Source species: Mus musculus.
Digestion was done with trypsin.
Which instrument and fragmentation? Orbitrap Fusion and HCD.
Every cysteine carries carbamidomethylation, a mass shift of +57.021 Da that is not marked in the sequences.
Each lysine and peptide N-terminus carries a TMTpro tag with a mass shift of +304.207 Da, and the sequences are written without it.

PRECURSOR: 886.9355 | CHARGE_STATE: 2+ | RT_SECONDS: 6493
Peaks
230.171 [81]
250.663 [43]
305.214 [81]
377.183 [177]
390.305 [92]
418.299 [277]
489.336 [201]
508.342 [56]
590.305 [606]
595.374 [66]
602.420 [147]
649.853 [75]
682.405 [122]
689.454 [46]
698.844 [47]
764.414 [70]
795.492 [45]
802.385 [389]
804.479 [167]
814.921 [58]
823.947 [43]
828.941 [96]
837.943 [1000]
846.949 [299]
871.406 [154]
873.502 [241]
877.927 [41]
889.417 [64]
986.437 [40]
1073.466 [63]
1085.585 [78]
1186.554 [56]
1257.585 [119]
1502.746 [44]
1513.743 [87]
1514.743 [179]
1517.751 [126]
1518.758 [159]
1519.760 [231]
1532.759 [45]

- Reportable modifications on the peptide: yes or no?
  Yes: phosphorylation on S6.

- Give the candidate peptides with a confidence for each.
  LALSDS(+79.97)PDGRPGGF
Probability: 99%

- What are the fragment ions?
  305.21: tag ion
377.18: y4
390.31: a1
418.30: b1
489.34: b2
590.31: y6
602.42: b3
649.85: b10-98^2+
689.45: b4
698.84: b10^2+
802.39: y8
804.48: b5
837.94: p-98^2+
871.41: y9-98
873.50: b6-98
877.93: p-18^2+
986.44: y10-98
1073.47: y11-98
1085.59: b8-98
1186.55: y12-98
1257.59: y13-98
1532.76: b12-18